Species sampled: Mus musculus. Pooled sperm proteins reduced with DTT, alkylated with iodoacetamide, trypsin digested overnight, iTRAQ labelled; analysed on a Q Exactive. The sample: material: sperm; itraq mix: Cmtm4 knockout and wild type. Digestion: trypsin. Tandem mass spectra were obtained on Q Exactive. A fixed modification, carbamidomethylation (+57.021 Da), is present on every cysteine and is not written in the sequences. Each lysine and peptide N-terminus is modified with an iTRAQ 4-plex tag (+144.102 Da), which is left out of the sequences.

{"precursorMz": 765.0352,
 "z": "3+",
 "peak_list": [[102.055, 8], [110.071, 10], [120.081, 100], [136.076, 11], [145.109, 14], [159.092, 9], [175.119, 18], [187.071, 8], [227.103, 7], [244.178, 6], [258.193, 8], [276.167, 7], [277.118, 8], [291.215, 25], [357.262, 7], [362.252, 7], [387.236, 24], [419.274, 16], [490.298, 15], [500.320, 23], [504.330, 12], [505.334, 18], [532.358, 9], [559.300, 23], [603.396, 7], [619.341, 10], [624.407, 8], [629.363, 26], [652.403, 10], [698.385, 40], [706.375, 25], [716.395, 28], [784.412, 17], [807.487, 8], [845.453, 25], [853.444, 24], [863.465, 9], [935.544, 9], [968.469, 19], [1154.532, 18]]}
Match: IEIESFFEGEDFSETLTR
Match probability: 0.99
Modified residues: only the fixed ones; Elemental formula: C100[13C]3H153N22[15N]O36; Precursor mass error: -3.6 ppm; Explained intensity: 68%; Bond coverage: 14 of 17; Observed mass: 2292.084 Da
Identified fragments: imm. E at 102.055; imm. F at 120.081; intact tag at 145.109; y1+ at 175.119; internal EG at 187.071; b1+ at 258.193; y2+ at 276.167; internal FE at 277.118; b2+ at 387.236; y4+ at 490.298; b3+ at 500.320; y5+ at 619.341; b4+ at 629.363; b5-H2O+ at 698.385; y6+ at 706.375; b5+ at 716.395; b6-H2O+ at 845.453; y7+ at 853.444; b6+ at 863.465; y8+ at 968.469; y10+ at 1154.532